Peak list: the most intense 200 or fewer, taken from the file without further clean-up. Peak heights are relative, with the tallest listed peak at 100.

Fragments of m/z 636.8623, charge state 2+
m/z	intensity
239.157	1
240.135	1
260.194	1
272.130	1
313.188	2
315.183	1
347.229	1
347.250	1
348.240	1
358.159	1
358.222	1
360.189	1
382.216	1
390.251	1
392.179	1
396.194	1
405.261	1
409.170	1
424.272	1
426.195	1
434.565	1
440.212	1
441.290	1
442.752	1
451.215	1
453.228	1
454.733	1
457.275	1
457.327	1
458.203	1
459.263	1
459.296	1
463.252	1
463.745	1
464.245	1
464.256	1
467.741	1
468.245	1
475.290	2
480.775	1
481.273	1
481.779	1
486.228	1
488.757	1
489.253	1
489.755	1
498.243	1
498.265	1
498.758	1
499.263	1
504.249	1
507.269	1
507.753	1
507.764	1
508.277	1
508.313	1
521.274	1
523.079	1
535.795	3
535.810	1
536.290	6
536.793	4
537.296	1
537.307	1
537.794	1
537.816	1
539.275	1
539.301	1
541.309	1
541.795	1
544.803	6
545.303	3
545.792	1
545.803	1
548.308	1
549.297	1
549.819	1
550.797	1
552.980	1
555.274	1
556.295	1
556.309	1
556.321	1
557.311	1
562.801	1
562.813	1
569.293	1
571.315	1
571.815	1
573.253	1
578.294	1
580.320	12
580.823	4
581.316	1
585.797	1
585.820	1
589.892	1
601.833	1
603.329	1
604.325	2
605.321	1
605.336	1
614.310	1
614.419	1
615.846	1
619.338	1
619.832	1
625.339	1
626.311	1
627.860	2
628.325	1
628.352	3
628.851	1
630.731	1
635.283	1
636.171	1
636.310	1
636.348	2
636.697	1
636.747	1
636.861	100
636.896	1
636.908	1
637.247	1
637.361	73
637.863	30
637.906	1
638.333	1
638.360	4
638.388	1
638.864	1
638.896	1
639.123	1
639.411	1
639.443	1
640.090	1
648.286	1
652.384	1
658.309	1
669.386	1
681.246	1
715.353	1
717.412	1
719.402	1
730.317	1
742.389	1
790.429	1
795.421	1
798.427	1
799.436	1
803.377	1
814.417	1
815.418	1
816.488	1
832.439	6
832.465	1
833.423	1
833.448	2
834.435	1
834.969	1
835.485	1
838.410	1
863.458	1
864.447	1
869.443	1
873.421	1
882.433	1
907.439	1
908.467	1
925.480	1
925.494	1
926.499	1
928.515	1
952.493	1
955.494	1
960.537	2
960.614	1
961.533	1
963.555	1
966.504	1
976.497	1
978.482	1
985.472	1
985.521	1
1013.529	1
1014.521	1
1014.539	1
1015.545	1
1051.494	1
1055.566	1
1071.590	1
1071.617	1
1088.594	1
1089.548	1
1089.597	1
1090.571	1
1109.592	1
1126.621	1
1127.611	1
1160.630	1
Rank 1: IAQKDIEQSIK
Match confidence: high, 99%
Mods: none | Elemental formula: C55H97N15O19 | Monoisotopic mass: 1271.7085 Da | Intensity explained: 53% | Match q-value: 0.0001 | Precursor neutral mass: 1271.710 Da
Assignments:
ion	m/z
parent++	636.861
y10++	580.320
y9-NH3++	536.290
y9++	544.803
y7	832.439
y10++ isotope	580.823
y9-NH3++ isotope	536.793
y9++ isotope	545.303
y9-H2O++	535.795
parent-NH3++	628.352
b3	313.188
y8	960.537
y4	475.290
parent-H2O++	627.860
y7 isotope	833.448
y5	604.325
b9	1013.529
parent-NH3++ isotope	628.851
y8++	480.775
y10-NH3++	571.815
b7	798.427
b6	669.386
y6	717.412
y8++ isotope	481.273
y8 isotope	961.533
b9++	507.269
DIE internal	358.159
b5	556.309
y9-NH3++ 2nd isotope	537.296
b7 isotope	799.436
y10-H2O++	571.315
y2	260.194
b5 isotope	557.311
y9-NH3++ 3rd isotope	537.794
b10-NH3	1109.592
y9	1088.594
b10	1126.621
y3	347.229
b8++	463.745
b9-H2O++	498.265
y9++ 2nd isotope	545.803
y4-H2O	457.275
b8-H2O	908.467
b4	441.290
b5-NH3	539.275
y9-NH3	1071.590
b9 isotope	1014.539
b9-NH3++	498.758
y8++ 2nd isotope	481.779
y7-H2O	814.417
y7-NH3	815.418
b8++ isotope	464.245

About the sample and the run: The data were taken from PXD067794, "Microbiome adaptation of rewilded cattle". The origin of the sample is Bos taurus. The study examines the gut microbiome of a herd of rewilded cattle foraging on forest plants, grasses and seaweeds, using metagenomics, metaproteomics and plant DNA sequencing. Faecal samples from one collection period were analysed by metaproteomics to see which forages are digested and how microbial functions look. Conditions of this sample: material: feces; setting: rewilded free-ranging herd, forest and coastal foraging; extract: microbial cell protein, in-gel tryptic digest. Cleaved with trypsin. The mass spectrometer was timsTOF Pro.